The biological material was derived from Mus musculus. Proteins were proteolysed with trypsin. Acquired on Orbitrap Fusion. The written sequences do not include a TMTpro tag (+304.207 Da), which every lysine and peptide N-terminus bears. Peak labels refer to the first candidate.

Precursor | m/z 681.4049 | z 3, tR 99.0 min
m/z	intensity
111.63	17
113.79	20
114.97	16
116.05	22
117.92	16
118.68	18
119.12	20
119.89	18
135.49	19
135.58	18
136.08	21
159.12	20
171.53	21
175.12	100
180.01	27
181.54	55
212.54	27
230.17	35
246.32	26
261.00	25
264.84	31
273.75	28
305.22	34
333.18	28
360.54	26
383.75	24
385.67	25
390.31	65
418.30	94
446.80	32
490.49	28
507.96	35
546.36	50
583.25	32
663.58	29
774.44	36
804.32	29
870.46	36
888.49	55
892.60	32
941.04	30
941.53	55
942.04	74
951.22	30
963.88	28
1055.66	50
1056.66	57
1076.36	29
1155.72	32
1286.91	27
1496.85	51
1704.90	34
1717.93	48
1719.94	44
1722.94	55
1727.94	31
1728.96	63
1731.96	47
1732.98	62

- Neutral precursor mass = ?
  Applying (m/z − 1.00728) × 3 yields 2041.193 Da.

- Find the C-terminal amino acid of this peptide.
  Arginine [R].

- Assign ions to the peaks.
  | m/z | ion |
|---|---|
| 175.12 | y1 |
| 892.60 | y5 |
| 446.80 | y5++ |
| 1055.66 | y6 |
| 1496.85 | y10 |
| 418.30 | b1 |
| 546.36 | b2 |
| 774.44 | b4 |
| 888.49 | b5 |
| 390.31 | a1 |
| 136.08 | immonium Y |
| 305.22 | whole tag |
| 1056.66 | y6 13C |

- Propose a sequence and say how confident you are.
  LQNNNVYTIAKR
ID confidence: 99%
Could also be: none close

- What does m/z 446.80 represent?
  m/z 446.80 is labelled y5++, which refers to the last 5 residues (TIAKR), charge 2+.